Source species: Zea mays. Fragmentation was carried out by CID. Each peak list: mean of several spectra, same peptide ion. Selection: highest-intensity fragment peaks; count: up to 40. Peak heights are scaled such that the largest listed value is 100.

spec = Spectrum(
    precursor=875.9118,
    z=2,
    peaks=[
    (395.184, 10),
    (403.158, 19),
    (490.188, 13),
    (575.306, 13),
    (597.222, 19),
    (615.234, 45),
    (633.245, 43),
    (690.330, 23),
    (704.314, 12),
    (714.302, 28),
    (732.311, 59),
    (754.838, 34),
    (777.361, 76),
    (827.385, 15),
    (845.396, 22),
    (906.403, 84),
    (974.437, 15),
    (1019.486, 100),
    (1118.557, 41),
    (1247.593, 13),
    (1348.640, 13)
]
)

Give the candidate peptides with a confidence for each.
ELC[Carbamidomethyl]TEVLESDNTNVK [0.99]

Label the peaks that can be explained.
403.16 (b(3)+); 490.19 (internal C[Carbamidomethyl]TEV); 575.31 (y(5)+); 615.23 (b(5)-H2O+); 633.25 (b(5)+); 690.33 (y(6)+); 704.31 (a(6)+); 714.30 (b(6)-H2O+); 732.31 (b(6)+); 754.84 (y(13)++); 777.36 (y(7)+); 827.39 (b(7)-H2O+); 845.40 (b(7)+); 906.40 (y(8)+); 974.44 (b(8)+); 1019.49 (y(9)+); 1118.56 (y(10)+); 1247.59 (y(11)+); 1348.64 (y(12)+)

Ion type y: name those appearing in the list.
y5, y6, y7, y8, y9, y10, y11, y12 and y13.

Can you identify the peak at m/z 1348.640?
m/z 1348.640, ion y(12)+, the last 12 residues (TEVLESDNTNVK), charge 1+.

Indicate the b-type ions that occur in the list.
b3, b5, b6, b7 and b8.